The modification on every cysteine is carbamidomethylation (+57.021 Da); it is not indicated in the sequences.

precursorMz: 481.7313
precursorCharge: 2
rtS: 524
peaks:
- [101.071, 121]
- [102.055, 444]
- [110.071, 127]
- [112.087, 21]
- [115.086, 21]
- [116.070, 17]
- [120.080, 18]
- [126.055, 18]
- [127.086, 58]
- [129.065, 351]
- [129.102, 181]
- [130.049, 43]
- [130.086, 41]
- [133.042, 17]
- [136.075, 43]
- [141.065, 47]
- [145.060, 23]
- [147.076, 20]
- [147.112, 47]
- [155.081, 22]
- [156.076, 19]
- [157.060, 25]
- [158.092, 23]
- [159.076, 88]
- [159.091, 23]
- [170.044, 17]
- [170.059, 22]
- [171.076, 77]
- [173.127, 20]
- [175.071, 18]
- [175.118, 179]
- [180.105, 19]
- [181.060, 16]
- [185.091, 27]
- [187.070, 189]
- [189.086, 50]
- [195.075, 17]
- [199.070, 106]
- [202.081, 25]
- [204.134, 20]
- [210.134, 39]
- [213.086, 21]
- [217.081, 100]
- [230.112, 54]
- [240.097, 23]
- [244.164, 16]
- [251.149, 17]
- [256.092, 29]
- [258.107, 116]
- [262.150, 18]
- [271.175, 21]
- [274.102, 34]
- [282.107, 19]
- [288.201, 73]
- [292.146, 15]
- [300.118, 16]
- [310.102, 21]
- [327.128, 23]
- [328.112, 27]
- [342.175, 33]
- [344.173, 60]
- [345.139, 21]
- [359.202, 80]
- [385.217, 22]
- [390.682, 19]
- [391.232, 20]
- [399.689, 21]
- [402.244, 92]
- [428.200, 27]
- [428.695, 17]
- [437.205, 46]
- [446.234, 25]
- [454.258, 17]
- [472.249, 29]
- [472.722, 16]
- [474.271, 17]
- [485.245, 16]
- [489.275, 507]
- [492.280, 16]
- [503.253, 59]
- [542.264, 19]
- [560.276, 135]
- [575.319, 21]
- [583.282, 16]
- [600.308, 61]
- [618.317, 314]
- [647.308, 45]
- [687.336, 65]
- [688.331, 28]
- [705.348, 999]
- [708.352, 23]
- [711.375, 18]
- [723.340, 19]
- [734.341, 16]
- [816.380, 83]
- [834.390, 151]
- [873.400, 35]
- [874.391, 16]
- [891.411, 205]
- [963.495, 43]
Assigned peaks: 175.118 y1, 288.201 y2, 402.244 y3, 489.275 y4, 618.317 y5, 705.348 y6, 834.390 y7, 891.411 y8, 129.065 b2, 258.107 b3, 345.139 b4, 158.092 y1-NH3, 271.175 y2-NH3, 385.217 y3-NH3, 472.249 y4-NH3, 600.308 y5-H2O, 687.336 y6-H2O, 344.173 y6-H2O²⁺, 816.380 y7-H2O, 873.400 y8-H2O, 874.391 y8-NH3, 437.205 y8-H2O²⁺, 240.097 b3-H2O, 327.128 b4-H2O, 101.071 a2, 230.112 a3, 472.722 precursor-H2O²⁺, 159.076 int(GE-CO), 187.070 int(GE), 189.086 int(ES-CO), 199.070 int(ES-H2O), 202.081 int(SN), 217.081 int(ES), 256.092 int(GES-H2O), 274.102 int(GES), 102.055 E immonium, 112.087 R-NH3 immonium
Interpretation: AGESESNLR, 99%
Mods: none; Elemental formula: C37H63N13O17; Precursor mass error: +1.6 ppm; Bonds covered: 8 of 8; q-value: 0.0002; Precursor neutral mass: 961.448 Da; Peptide ends: one end was not made by the enzyme; Order not fixed by the main ion series: none

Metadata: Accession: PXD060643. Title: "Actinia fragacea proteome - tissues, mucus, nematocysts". Sample organism: Actinia fragacea. Recorded for this sample: extract: SDT buffer protein extract, trypsin digest. For digestion, trypsin was used. Acquisition was done on Q Exactive HF.